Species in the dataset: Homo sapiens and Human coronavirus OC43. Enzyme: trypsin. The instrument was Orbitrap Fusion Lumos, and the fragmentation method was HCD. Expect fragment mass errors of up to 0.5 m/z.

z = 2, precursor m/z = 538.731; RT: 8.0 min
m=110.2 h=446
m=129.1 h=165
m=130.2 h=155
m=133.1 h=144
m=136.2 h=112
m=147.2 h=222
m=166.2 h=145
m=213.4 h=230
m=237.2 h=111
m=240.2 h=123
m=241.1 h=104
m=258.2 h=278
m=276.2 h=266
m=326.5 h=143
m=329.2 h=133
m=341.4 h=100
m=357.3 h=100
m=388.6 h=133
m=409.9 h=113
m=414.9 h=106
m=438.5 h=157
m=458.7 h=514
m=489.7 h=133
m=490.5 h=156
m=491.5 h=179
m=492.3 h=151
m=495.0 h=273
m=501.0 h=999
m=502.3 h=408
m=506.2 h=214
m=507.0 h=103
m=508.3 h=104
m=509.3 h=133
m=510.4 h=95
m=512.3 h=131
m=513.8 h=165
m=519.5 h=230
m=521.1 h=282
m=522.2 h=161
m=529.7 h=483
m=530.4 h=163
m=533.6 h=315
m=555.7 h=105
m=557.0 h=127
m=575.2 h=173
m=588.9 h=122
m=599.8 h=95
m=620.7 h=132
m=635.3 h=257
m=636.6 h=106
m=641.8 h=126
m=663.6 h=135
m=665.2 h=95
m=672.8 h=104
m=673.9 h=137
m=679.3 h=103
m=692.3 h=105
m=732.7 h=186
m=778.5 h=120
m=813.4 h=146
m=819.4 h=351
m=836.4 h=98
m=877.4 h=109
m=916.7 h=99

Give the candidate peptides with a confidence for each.
C[Carbamidomethyl]PSTEPEEK
Estimated confidence: 99%

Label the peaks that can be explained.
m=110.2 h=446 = ?
m=129.1 h=165 = y1-H2O
m=130.2 h=155 = ?
m=133.1 h=144 = a1
m=136.2 h=112 = ?
m=147.2 h=222 = y1
m=166.2 h=145 = ?
m=213.4 h=230 = ?
m=237.2 h=111 = ?
m=240.2 h=123 = b2-H2O
m=241.1 h=104 = ?
m=258.2 h=278 = b2
m=276.2 h=266 = y2
m=326.5 h=143 = ?
m=329.2 h=133 = ?
m=341.4 h=100 = ?
m=357.3 h=100 = ?
m=388.6 h=133 = ?
m=409.9 h=113 = ?
m=414.9 h=106 = ?
m=438.5 h=157 = ?
m=458.7 h=514 = y8^2
m=489.7 h=133 = ?
m=490.5 h=156 = ?
m=491.5 h=179 = ?
m=492.3 h=151 = ?
m=495.0 h=273 = ?
m=501.0 h=999 = ?
m=502.3 h=408 = y4
m=506.2 h=214 = ?
m=507.0 h=103 = ?
m=508.3 h=104 = ?
m=509.3 h=133 = ?
m=510.4 h=95 = ?
m=512.3 h=131 = ?
m=513.8 h=165 = ?
m=519.5 h=230 = ?
m=521.1 h=282 = ?
m=522.2 h=161 = ?
m=529.7 h=483 = precursor-H2O^2
m=530.4 h=163 = ?
m=533.6 h=315 = ?
m=555.7 h=105 = ?
m=557.0 h=127 = ?
m=575.2 h=173 = b5
m=588.9 h=122 = ?
m=599.8 h=95 = ?
m=620.7 h=132 = ?
m=635.3 h=257 = ?
m=636.6 h=106 = ?
m=641.8 h=126 = ?
m=663.6 h=135 = ?
m=665.2 h=95 = ?
m=672.8 h=104 = ?
m=673.9 h=137 = ?
m=679.3 h=103 = ?
m=692.3 h=105 = ?
m=732.7 h=186 = ?
m=778.5 h=120 = ?
m=813.4 h=146 = ?
m=819.4 h=351 = y7
m=836.4 h=98 = ?
m=877.4 h=109 = ?
m=916.7 h=99 = y8

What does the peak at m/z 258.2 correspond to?
m/z 258.2 = b2; the first 2 residues (CP), charge 1+.

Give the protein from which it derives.
Nuclear protein MDM1 (MDM1, Q8TC05, Homo sapiens), residues 405 to 413.

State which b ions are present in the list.
b2 and b5.